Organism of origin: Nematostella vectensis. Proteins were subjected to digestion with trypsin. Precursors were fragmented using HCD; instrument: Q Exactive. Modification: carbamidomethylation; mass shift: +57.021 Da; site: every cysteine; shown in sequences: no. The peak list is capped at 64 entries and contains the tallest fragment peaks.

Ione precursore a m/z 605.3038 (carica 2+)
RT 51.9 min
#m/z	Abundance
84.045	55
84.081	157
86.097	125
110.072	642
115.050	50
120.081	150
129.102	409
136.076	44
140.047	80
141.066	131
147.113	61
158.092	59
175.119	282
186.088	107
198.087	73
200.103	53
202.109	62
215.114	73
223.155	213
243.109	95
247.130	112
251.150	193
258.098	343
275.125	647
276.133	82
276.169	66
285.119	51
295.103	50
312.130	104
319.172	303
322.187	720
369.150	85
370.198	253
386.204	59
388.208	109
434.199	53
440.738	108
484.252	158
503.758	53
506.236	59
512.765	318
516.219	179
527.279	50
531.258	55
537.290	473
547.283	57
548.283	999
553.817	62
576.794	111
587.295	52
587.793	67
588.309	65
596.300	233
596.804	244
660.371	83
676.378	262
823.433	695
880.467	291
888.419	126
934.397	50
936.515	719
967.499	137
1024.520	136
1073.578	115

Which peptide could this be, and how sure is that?
GGAGSGFKPEFR
Reliability: almost certain

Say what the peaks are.
548.28 = y4+; 322.19 = y2+; 512.77 = y9++; 880.47 = y7+; 175.12 = y1+; 676.38 = y5+; 596.80 = parent-H2O++ isotope; 596.30 = parent-H2O++; 516.22 = b7-H2O+; 484.25 = y8++; 84.08 = immonium K-NH3; 120.08 = immonium F; 967.50 = y8+; 1024.52 = y9+; 888.42 = b10+; 576.79 = y11++; 440.74 = y7++; 186.09 = b3+; 312.13 = b5-H2O+; 243.11 = b4+; 369.15 = b6-H2O+; 215.11 = a4+; 276.17 = internal FK; 158.09 = a3+; 84.05 = immonium E-H2O; 531.26 = y4-NH3+; 434.20 = y3-NH3+; 503.76 = y9-H2O++; 115.05 = b2+

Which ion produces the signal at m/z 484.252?
That's y8++ at m/z 484.252, in other words the last 8 residues (SGFKPEFR), charge 2+.